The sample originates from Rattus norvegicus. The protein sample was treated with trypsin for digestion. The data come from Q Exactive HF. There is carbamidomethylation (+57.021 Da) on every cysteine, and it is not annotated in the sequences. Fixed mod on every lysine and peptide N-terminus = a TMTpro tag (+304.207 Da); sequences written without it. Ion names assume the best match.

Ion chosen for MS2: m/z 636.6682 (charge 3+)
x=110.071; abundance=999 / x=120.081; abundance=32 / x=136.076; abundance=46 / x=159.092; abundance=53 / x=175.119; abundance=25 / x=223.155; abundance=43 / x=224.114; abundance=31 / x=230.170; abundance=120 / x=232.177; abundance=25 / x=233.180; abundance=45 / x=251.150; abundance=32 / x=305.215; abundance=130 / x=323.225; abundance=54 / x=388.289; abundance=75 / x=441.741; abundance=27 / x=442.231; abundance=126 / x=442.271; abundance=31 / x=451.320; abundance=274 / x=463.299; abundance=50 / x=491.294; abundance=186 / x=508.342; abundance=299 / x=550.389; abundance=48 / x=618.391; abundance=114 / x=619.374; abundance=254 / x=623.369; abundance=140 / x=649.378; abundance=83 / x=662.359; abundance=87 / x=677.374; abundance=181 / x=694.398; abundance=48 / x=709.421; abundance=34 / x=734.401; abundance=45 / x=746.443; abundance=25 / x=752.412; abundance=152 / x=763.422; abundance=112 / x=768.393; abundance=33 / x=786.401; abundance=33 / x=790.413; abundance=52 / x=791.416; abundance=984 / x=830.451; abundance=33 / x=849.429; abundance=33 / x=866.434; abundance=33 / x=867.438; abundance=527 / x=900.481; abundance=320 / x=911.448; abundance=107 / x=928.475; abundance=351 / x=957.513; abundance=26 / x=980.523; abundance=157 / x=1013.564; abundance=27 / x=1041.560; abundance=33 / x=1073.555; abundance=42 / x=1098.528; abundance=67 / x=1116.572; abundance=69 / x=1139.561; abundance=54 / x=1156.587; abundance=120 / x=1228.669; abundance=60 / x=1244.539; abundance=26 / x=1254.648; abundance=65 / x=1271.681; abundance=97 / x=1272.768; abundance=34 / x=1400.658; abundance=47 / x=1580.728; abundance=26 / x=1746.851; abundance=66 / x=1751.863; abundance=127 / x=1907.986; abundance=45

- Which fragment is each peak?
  {"y1": 451.320, "y2": 508.342, "y3": 623.369, "y4": 752.412, "y5": 867.438, "y6": 980.523, "b1": 491.294, "b2": 677.374, "b3": 791.416, "b4": 928.475, "b5": 1041.560, "b6": 1156.587, "b8": 1400.658, "y4-H2O": 734.401, "y5-H2O": 849.429, "b4-NH3": 911.448, "b6-NH3": 1139.561, "a1": 463.299, "a2": 649.378, "a3": 763.422, "a4": 900.481, "a5": 1013.564, "p": 1907.986, "HI-CO internal": 223.155, "HI internal": 251.150, "H immonium": 110.071, "W immonium": 159.092, "whole tag": 305.215}

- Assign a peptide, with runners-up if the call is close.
  WWNHIDEDGK (99%)

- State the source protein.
  Golgi apparatus membrane protein TVP23 homolog (Tvp23b, A6HFC9), residues 92 to 101 (not unique: other genes encoding it, 2).